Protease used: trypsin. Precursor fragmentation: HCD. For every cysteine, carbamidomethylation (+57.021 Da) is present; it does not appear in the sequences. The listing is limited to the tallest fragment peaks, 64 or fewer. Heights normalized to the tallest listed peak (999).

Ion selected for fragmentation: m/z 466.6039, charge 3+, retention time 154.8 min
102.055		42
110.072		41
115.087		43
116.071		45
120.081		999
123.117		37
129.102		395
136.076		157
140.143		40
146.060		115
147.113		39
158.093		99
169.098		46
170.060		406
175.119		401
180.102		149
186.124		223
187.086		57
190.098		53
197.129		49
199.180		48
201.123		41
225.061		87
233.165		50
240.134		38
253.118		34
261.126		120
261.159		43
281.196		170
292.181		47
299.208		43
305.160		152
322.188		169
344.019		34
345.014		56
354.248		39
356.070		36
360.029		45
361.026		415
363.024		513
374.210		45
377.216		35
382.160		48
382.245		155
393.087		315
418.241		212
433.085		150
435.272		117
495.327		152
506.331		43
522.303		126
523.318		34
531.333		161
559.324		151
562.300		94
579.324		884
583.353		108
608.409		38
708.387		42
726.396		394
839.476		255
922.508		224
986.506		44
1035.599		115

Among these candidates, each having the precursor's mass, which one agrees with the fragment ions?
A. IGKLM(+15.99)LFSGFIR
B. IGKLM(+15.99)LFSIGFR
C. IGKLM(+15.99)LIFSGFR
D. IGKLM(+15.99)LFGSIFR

IGKLM(+15.99)LFGSIFR (D). Matched b and y ions by option: 8 for A, 8 for B, 7 for C and 10 for D.

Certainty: high
Labelled peaks: 175.119 (y(1)), 322.188 (y(2)), 435.272 (y(3)), 522.303 (y(4)), 579.324 (y(5)), 726.396 (y(6)), 839.476 (y(7)), 986.506 (y(8)), 299.208 (b(3)), 559.324 (b(5)), 158.093 (y(1)-NH3), 305.160 (y(2)-NH3), 418.241 (y(3)-NH3), 562.300 (y(5)-NH3), 708.387 (y(6)-H2O), 922.508 (y(8)-CH4SO), 1035.599 (y(9)-CH4SO), 281.196 (b(3)-H2O), 495.327 (b(5)-CH4SO), 608.409 (b(6)-CH4SO), 531.333 (a(5)), 186.124 (internal GK), 201.123 (internal SI), 233.165 (internal LF-CO), 261.126 (internal LM(+15.99)), 261.159 (internal LF), 374.210 (internal LM(+15.99)L), 120.081 (Imm-F)